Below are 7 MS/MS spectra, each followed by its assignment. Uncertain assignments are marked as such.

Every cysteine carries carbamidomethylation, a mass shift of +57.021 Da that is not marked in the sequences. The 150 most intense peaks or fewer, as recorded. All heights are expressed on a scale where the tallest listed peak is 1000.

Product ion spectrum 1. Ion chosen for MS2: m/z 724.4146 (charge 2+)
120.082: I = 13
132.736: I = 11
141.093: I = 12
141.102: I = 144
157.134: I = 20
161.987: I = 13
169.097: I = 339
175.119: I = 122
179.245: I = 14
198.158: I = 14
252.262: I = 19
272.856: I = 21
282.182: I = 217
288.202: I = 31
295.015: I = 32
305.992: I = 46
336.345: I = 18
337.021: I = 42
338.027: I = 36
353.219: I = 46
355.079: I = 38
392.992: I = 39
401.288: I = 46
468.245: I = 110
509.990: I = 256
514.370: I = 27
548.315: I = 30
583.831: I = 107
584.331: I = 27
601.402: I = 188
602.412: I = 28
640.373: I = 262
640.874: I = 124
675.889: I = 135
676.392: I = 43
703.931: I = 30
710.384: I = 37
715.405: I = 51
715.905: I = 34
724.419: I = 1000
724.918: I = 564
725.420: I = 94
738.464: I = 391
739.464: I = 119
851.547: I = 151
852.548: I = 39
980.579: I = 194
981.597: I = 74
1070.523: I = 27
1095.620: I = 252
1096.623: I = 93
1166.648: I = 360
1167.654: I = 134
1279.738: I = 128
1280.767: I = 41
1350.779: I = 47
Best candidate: PALADELHSLLIR, probability 99%
Formula: C65H110N18O19 | Monoisotopic mass: 1446.8195 Da | Protein's organism: Homo sapiens | Observed mass: 1446.815 Da | Residues the ladder does not order: none
Peak labels:
ion	m/z
y(1)	175.119
y(2)	288.202
y(3)	401.288
y(4)	514.370
y(5)	601.402
y(6)	738.464
y(7)	851.547
y(8)	980.579
y(9)	1095.620
y(9)++	548.315
y(10)	1166.648
y(10)++	583.831
y(11)	1279.738
y(11)++	640.373
y(12)	1350.779
y(12)++	675.889
b(2)	169.097
b(3)	282.182
b(4)	353.219
b(5)	468.245
a(2)	141.102
precursor-H2O++	715.405
precursor++	724.419
y(10)++ isotope	584.331
y(11)++ isotope	640.874
y(12)++ isotope	676.392
precursor-H2O++ isotope	715.905
precursor++ isotope	724.918
precursor++ 2nd isotope	725.420
y(6) isotope	739.464
y(7) isotope	852.548
y(9) isotope	1096.623
y(10) isotope	1167.654

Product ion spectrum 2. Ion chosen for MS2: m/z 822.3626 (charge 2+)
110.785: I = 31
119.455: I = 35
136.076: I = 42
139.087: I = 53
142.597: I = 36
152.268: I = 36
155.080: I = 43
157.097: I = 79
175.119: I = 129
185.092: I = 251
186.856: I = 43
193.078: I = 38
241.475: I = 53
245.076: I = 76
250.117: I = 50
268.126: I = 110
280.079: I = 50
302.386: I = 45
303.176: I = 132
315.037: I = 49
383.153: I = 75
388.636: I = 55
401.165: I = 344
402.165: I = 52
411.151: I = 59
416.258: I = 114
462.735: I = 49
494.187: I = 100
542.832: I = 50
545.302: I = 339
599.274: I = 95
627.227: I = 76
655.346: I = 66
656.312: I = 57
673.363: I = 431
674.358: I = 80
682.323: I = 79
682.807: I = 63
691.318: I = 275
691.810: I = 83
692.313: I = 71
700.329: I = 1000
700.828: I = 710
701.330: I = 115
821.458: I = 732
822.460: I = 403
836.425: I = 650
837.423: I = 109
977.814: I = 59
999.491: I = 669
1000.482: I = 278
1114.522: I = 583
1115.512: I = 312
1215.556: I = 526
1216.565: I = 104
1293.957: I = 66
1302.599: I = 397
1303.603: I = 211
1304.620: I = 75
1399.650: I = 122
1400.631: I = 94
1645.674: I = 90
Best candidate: EDPSTDYYQELQR, probability 99%
Formula: C70H102N18O28 | Monoisotopic mass: 1642.7111 Da | Protein's organism: Homo sapiens | Observed mass: 1642.711 Da | Residues the ladder does not order: E1-D2
Peak labels:
ion	m/z
y(1)	175.119
y(2)	303.176
y(3)	416.258
y(4)	545.302
y(5)	673.363
y(6)	836.425
y(7)	999.491
y(8)	1114.522
y(9)	1215.556
y(10)	1302.599
y(11)	1399.650
y(11)++	700.329
b(2)	245.076
y(5)-H2O	655.346
y(9)-H2O++	599.274
y(11)-H2O++	691.318
y(11)-NH3++	691.810
b(4)-H2O	411.151
b(6)-H2O	627.227
PS-CO internal	157.097
PS internal	185.092
DPST internal	401.165
imm(Y)	136.076
y(11)-NH3++ isotope	692.313
y(11)++ isotope	700.828
y(11)++ 2nd isotope	701.330
y(6) isotope	837.423
y(9) isotope	1216.565
y(10) isotope	1303.603

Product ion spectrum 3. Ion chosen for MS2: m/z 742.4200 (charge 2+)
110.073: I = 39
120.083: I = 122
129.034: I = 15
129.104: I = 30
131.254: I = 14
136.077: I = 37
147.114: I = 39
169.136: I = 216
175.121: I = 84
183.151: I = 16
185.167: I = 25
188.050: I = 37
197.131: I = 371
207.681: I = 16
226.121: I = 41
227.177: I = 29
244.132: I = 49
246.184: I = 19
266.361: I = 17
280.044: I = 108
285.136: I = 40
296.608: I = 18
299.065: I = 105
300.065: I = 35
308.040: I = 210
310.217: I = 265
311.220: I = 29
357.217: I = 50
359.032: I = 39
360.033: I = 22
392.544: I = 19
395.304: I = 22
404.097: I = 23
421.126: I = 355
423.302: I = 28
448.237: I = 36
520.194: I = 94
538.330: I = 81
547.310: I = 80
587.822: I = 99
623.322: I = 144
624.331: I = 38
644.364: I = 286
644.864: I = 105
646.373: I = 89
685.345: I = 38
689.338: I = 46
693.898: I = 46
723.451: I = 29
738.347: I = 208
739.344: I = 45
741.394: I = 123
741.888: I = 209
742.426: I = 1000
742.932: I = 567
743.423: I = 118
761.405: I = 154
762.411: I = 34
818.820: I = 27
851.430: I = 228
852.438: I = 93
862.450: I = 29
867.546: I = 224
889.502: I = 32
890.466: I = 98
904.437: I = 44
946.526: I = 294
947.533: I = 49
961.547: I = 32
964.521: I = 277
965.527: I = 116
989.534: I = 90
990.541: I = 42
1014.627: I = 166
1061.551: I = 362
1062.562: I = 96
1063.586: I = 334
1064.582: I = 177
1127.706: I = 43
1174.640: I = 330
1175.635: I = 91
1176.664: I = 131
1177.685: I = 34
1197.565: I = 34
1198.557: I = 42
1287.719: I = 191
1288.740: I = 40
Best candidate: PVILDGKDVVAMAR, probability 99%
Formula: C65H114N18O19S | Monoisotopic mass: 1482.8228 Da | Protein's organism: Homo sapiens | Observed mass: 1482.825 Da | Residues the ladder does not order: A11-A13
Peak labels:
ion	m/z
y(1)	175.121
y(4)	448.237
y(5)	547.310
y(6)	646.373
y(7)	761.405
y(8)	889.502
y(9)	946.526
y(10)	1061.551
y(11)	1174.640
y(11)++	587.822
y(12)	1287.719
y(12)++	644.364
y(13)++	693.898
b(2)	197.131
b(3)	310.217
b(4)	423.302
b(5)	538.330
b(7)	723.451
a(2)	169.136
a(4)	395.304
precursor++	742.426
IL internal	227.177
KD internal	244.132
b(3) isotope	311.220
y(12)++ isotope	644.864
precursor++ isotope	742.932
y(7) isotope	762.411
y(9) isotope	947.533
y(10) isotope	1062.562
y(11) isotope	1175.635

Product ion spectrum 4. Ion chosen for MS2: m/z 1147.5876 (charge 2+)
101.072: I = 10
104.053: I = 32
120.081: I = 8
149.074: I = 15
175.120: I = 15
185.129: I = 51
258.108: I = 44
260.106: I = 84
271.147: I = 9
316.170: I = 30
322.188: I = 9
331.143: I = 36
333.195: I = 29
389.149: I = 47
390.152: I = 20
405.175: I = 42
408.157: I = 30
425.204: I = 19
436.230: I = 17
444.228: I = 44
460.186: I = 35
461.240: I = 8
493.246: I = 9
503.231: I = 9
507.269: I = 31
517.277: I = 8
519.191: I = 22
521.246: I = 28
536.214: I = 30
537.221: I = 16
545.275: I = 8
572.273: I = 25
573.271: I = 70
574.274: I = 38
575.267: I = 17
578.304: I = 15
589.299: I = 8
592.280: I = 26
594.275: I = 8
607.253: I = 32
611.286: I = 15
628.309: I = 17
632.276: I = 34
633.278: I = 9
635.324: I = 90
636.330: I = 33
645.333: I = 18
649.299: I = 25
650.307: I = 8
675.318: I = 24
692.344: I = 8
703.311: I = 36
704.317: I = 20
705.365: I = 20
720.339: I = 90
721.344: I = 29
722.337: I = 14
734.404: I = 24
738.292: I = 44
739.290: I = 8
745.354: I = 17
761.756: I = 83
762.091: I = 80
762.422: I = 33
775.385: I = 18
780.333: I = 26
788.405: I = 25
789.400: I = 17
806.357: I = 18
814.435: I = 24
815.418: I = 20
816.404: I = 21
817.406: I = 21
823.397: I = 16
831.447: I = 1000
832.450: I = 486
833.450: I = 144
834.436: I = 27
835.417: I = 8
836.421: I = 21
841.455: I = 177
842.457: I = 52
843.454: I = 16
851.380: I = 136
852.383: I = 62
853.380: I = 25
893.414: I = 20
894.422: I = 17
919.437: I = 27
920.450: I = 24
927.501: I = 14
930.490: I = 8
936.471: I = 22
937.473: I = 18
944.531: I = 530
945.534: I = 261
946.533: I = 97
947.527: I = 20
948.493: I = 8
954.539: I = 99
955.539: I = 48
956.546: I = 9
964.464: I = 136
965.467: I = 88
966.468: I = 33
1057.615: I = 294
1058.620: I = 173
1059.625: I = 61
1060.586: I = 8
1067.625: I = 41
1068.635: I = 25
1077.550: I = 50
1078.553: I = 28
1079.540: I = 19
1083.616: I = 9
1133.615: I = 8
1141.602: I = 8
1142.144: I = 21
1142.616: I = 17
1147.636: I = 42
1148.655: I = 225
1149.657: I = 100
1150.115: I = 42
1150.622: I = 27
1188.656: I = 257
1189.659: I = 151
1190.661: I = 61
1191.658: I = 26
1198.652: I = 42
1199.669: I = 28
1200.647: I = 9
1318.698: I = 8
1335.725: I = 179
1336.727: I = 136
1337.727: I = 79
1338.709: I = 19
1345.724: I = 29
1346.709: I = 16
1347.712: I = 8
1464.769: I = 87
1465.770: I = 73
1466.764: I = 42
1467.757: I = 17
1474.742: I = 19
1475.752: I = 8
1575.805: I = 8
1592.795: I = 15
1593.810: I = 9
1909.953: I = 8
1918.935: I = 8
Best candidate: AGNKLAM[Oxidation]QEFMILPVGAANFR, probability 90%
Formula: C102H164N28O28S2 | Monoisotopic mass: 2293.1711 Da | Protein's organism: Homo sapiens | Observed mass: 2293.161 Da | Residues the ladder does not order: A1-Q8, P14-V15
Peak labels:
ion	m/z
y(1)	175.120
y(2)	322.188
y(3)	436.230
y(4)	507.269
y(5)	578.304
y(6)	635.324
y(8)	831.447
y(9)	944.531
y(10)	1057.615
y(11)	1188.656
y(12)	1335.725
y(13)	1464.769
y(9)-NH3	927.501
y(12)-NH3	1318.698
y(14)-NH3	1575.805
y(14)-NH3++	788.405
a(2)	101.072
LA internal	185.129
QE internal	258.108
QEF internal	405.175
EFM internal	408.157
EFMI internal	521.246
QEFM internal	536.214
imm(M)	104.053
imm(F)	120.081
QEFM internal isotope	537.221
y(6) isotope	636.330
y(8) isotope	832.450
y(8) 2nd isotope	833.450
y(9) isotope	945.534
y(9) 2nd isotope	946.533
y(10) isotope	1058.620
y(10) 2nd isotope	1059.625
y(11) isotope	1189.659
y(11) 2nd isotope	1190.661
y(11) 3rd isotope	1191.658
y(12) isotope	1336.727
y(12) 2nd isotope	1337.727
y(13) isotope	1465.770
y(13) 2nd isotope	1466.764
y(13) 3rd isotope	1467.757

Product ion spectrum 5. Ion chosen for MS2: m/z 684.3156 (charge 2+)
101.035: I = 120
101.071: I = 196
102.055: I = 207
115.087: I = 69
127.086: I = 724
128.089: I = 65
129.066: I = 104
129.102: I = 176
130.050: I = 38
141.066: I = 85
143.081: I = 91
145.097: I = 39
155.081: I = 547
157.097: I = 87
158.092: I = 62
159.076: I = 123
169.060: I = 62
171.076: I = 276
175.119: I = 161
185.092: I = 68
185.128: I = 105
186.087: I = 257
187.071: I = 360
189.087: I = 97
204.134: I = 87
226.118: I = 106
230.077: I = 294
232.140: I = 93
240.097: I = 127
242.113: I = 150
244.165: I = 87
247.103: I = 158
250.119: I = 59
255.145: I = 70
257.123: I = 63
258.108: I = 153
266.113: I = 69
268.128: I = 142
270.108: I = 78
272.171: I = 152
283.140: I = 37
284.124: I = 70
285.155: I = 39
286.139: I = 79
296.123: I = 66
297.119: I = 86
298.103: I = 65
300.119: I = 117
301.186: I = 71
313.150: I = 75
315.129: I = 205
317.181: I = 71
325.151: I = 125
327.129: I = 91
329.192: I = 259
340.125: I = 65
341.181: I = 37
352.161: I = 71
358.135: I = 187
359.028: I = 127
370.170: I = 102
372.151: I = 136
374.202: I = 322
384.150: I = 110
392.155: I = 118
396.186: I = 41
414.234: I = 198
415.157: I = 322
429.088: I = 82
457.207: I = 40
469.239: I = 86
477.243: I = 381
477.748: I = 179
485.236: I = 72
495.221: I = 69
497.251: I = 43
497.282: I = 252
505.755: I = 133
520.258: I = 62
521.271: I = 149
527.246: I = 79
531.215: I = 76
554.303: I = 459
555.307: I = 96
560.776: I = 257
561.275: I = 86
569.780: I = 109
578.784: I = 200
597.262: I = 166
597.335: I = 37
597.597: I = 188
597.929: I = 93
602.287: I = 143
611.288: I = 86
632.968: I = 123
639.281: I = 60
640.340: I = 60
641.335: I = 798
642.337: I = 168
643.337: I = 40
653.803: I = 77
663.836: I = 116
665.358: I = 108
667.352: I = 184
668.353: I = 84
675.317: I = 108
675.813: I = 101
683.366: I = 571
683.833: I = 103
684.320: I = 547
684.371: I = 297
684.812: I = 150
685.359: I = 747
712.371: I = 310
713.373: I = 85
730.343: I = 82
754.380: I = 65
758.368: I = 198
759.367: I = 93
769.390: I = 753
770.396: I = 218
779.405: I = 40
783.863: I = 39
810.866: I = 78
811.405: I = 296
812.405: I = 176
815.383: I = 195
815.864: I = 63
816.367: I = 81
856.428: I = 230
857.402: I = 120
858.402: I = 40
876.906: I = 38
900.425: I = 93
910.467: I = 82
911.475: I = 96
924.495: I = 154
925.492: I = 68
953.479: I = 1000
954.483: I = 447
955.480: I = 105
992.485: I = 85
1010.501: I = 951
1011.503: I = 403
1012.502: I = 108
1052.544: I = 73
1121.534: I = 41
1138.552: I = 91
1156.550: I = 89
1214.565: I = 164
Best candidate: [Carbamyl]-GEQGPSGASGPAGPR, probability 99%
Formula: C54H86N20O22 | Monoisotopic mass: 1366.6226 Da | Protein's organism: Homo sapiens | Observed mass: 1366.617 Da | Residues the ladder does not order: P11-A12
Peak labels:
ion	m/z
y(1)	175.119
y(2)	272.171
y(3)	329.192
y(5)	497.282
y(6)	554.303
y(7)	641.335
y(8)	712.371
y(9)	769.390
y(10)	856.428
y(11)	953.479
y(11)++	477.243
y(12)	1010.501
y(12)++	505.755
y(13)	1138.552
y(13)++	569.780
b(1)	101.035
b(2)	230.077
b(3)	358.135
b(4)	415.157
y(1)-NH3	158.092
y(2)-NH3	255.145
y(12)-H2O	992.485
y(13)-NH3	1121.534
y(13)-H2O++	560.776
b(3)-H2O	340.125
precursor-H2O++	675.317
precursor++	684.320
GP-CO internal	127.086
GA internal	129.066
AS-H2O internal	141.066
GP internal	155.081
PS-CO internal	157.097
AS internal	159.076
PS internal	185.092
QG internal	186.087
GPA internal	226.118
EQ-H2O internal	240.097
GPS internal	242.113
EQ internal	258.108
QGP internal	283.140
EQG-H2O internal	297.119
PSGA internal	313.150
EQG internal	315.129
QGPS internal	370.170
PSGASG internal	457.207
imm(Q)	101.071
imm(E)	102.055
GP-CO internal isotope	128.089
y(11)++ isotope	477.748
y(6) isotope	555.307
y(13)-H2O++ isotope	561.275
y(7) isotope	642.337
y(7) 2nd isotope	643.337
precursor-H2O++ isotope	675.813
y(8) isotope	713.373
y(9) isotope	770.396
y(11) isotope	954.483
y(11) 2nd isotope	955.480
y(12) isotope	1011.503
y(12) 2nd isotope	1012.502

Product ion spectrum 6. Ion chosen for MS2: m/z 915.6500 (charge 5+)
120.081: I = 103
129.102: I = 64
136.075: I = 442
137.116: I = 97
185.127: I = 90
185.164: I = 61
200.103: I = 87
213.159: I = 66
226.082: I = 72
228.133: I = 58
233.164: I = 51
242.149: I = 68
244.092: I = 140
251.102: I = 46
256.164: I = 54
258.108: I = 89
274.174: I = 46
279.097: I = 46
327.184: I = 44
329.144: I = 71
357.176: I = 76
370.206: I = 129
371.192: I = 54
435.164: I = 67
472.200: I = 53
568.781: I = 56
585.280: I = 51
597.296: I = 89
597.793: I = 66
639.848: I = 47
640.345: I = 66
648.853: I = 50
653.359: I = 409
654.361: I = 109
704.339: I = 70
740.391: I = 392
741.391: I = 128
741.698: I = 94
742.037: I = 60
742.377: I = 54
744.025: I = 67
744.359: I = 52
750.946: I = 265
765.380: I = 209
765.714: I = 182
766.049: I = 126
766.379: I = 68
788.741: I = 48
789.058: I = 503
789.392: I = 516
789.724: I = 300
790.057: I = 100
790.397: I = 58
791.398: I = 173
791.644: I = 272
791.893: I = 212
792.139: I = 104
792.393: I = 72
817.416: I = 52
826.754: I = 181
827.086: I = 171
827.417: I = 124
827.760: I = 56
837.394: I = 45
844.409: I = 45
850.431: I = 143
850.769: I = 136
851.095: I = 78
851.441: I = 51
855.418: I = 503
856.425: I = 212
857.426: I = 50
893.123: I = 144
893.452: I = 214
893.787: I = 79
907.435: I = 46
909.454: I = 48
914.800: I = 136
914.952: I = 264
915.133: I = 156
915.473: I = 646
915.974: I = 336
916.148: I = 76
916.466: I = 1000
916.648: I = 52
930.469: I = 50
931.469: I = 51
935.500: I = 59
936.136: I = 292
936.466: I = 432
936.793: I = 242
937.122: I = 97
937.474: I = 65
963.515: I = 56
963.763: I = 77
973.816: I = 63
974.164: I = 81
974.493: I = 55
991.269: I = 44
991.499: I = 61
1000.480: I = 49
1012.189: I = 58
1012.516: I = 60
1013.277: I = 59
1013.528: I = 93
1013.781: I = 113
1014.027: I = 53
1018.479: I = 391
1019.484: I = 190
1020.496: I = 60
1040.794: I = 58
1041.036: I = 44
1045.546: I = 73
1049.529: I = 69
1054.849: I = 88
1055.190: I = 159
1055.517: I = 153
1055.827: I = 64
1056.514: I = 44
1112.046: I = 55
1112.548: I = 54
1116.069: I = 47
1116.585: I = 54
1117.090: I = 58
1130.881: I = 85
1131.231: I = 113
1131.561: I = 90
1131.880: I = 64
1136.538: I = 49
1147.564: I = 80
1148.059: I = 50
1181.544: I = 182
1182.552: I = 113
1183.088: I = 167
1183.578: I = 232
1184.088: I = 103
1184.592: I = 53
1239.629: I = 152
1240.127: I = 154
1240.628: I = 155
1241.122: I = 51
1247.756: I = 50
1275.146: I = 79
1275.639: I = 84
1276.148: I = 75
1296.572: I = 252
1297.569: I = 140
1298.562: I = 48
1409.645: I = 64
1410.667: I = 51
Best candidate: RDNVNVADHYDLENLEQAIAAIQEVRDQHAALDSEFAEHK, probability 60%
Observed mass: 4573.214 Da
Peak labels:
ion	m/z
y(15)+++	585.280
y(19)++	1112.046
y(19)+++	741.698
y(20)++	1147.564
y(20)+++	765.380
y(21)++	1183.088
y(21)+++	789.058
y(22)++	1239.629
y(22)+++	826.754
y(23)++	1275.146
y(23)+++	850.431
y(24)+++	893.123
y(25)+++	936.136
y(26)+++	973.816
y(28)+++	1054.849
y(30)+++	1130.881
y(1)-H2O	129.102
AIA internal	256.164
DNV internal	329.144
LEN internal	357.176
LEQ internal	371.192
imm(F)	120.081
imm(Y)	136.075
y(19)+++ isotope	742.037
y(19)+++ 2nd isotope	742.377
y(20)+++ isotope	765.714
y(20)+++ 2nd isotope	766.049
y(20)+++ 3rd isotope	766.379
y(21)+++ isotope	789.392
y(21)+++ 2nd isotope	789.724
y(21)+++ 3rd isotope	790.057
y(22)+++ isotope	827.086
y(22)+++ 2nd isotope	827.417
y(23)+++ isotope	850.769
y(24)+++ isotope	893.452
y(24)+++ 2nd isotope	893.787
y(25)+++ isotope	936.466
y(25)+++ 2nd isotope	936.793
y(25)+++ 3rd isotope	937.122
y(28)+++ isotope	1055.190
y(28)+++ 2nd isotope	1055.517
y(19)++ isotope	1112.548
y(20)++ isotope	1148.059
y(22)++ isotope	1240.127
y(22)++ 2nd isotope	1240.628
y(22)++ 3rd isotope	1241.122
y(23)++ isotope	1275.639
y(23)++ 2nd isotope	1276.148

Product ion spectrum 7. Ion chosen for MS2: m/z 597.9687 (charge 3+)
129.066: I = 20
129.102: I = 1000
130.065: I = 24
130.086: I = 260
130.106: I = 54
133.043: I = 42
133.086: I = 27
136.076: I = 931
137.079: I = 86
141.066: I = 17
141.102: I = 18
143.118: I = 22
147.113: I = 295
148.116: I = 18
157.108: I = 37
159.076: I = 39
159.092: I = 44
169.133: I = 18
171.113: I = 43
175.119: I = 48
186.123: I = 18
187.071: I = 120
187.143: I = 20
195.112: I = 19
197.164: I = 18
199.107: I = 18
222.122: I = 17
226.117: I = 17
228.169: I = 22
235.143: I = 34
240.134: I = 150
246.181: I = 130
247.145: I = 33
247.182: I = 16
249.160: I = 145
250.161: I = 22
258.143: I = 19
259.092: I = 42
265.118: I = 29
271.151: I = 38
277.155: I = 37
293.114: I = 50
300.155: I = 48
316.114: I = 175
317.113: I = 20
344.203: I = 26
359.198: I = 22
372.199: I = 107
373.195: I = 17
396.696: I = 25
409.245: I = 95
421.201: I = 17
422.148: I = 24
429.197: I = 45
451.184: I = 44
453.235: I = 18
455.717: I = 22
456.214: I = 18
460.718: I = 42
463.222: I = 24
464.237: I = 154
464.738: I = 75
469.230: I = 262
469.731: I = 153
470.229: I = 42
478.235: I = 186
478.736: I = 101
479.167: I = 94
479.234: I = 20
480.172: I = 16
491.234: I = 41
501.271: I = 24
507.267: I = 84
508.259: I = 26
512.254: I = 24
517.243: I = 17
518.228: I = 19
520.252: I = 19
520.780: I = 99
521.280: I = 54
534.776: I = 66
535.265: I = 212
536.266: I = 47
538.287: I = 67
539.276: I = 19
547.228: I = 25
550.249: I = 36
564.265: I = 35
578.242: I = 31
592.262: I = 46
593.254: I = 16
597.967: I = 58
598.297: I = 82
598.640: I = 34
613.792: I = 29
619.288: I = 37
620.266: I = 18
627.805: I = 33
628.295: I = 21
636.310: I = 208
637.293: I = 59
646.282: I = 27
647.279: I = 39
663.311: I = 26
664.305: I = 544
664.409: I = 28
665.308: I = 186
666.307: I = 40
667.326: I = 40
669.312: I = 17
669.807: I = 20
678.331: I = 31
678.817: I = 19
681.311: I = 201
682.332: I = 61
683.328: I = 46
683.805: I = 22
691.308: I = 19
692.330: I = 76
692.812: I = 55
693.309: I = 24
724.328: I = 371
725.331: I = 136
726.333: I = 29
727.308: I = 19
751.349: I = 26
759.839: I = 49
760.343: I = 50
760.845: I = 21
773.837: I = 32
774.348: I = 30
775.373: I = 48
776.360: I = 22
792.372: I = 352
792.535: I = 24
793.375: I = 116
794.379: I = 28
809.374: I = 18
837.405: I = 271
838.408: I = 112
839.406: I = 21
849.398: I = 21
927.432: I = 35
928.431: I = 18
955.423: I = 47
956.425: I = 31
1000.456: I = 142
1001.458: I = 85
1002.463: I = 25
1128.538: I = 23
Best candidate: RNTYEKYLGEEYVK, probability 99%
Formula: C81H122N20O26 | Monoisotopic mass: 1790.8839 Da | Protein's organism: Homo sapiens | Observed mass: 1790.884 Da | Residues the ladder does not order: R1-N2, K6-Y7
Peak labels:
ion	m/z
y(1)	147.113
y(2)	246.181
y(3)	409.245
y(4)	538.287
y(5)	667.326
b(2)	271.151
b(3)	372.199
b(4)	535.265
b(5)	664.305
b(7)++	478.235
b(8)++	534.776
b(10)++	627.805
b(11)++	692.330
y(1)-H2O	129.102
y(1)-NH3	130.086
y(2)-H2O	228.169
b(5)-NH3	647.279
b(6)-NH3	775.373
b(7)-H2O++	469.230
a(3)	344.203
a(4)	507.267
a(5)	636.310
precursor+++	597.967
LGE internal	300.155
GEE internal	316.114
LGEE internal	429.197
imm(Y)	136.076
y(1)-H2O isotope	130.106
imm(Y) isotope	137.079
y(1) isotope	148.116
y(2) isotope	247.182
GEE internal isotope	317.113
b(7)-H2O++ isotope	469.731
b(7)-H2O++ 2nd isotope	470.229
b(7)++ isotope	478.736
b(7)++ 2nd isotope	479.234
b(4) isotope	536.266
precursor+++ isotope	598.297
b(5) isotope	665.308
b(5) 2nd isotope	666.307

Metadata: Derived from Homo sapiens. The technique used to fragment the peptides was HCD.